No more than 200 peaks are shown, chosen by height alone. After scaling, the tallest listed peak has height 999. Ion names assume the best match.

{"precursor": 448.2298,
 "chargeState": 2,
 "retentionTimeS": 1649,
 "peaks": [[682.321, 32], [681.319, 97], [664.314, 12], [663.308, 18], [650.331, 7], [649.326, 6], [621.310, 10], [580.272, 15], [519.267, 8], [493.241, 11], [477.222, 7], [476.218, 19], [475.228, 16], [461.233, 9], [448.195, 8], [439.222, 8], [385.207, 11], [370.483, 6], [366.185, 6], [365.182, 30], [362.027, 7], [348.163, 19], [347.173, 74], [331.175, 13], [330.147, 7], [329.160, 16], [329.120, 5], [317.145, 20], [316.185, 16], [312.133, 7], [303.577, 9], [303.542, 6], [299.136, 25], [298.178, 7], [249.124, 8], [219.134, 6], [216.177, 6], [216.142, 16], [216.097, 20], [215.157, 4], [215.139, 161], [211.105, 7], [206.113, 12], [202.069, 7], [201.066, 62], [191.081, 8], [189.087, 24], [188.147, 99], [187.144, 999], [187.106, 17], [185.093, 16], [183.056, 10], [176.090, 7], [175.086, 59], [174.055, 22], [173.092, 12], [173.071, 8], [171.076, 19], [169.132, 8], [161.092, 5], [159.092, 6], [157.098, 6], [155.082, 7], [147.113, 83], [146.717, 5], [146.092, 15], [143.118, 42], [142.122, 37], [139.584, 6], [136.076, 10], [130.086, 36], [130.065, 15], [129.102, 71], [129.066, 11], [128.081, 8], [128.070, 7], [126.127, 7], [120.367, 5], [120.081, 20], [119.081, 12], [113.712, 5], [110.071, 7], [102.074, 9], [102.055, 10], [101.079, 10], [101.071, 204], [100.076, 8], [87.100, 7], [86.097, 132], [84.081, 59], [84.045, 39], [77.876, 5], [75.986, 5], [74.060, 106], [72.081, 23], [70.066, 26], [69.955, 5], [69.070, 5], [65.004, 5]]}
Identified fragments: 187.14 a2, 101.07 imm(Q), 215.14 b2, 86.10 imm(L/I), 74.06 a1, 188.15 a2+i, 681.32 y5, 147.11 y1, 347.17 y2-H2O, 129.10 y1-H2O, 84.08 imm(K-NH3), 84.05 imm(Q-NH3), 130.09 y1-NH3, 682.32 y5+i, 365.18 y2, 299.14 int TSQ-H2O, 189.09 int TS, 317.15 int TSQ, 216.10 int SQ, 171.08 int TS-H2O, 476.22 y3-NH3, 663.31 y5-H2O, 316.19 b3, 475.23 y3-H2O, 216.14 b2+i, 580.27 y4, 664.31 y5-H2O+i, 493.24 y3, 385.21 b4-H2O, 102.07 imm(Q)+i, 439.22 precursor-H2O²⁺, 87.10 imm(L/I)+i, 298.18 b3-H2O, 477.22 y3-NH3+i, 366.19 y2+i, 159.09 imm(W), 161.09 int TS-CO
Best match: TITSQW[Dioxidation]K
Conf.: very likely
Modified residues: dioxidation on W6
Mass error: +0.4 ppm
Explained intensity: 77%
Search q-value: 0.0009

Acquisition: The biological material was derived from Bos taurus. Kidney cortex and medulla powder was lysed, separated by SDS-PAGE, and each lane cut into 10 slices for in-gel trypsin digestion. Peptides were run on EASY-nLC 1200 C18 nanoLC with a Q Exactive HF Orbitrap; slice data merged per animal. The digestion used trypsin. The spectra were recorded on Q Exactive HF.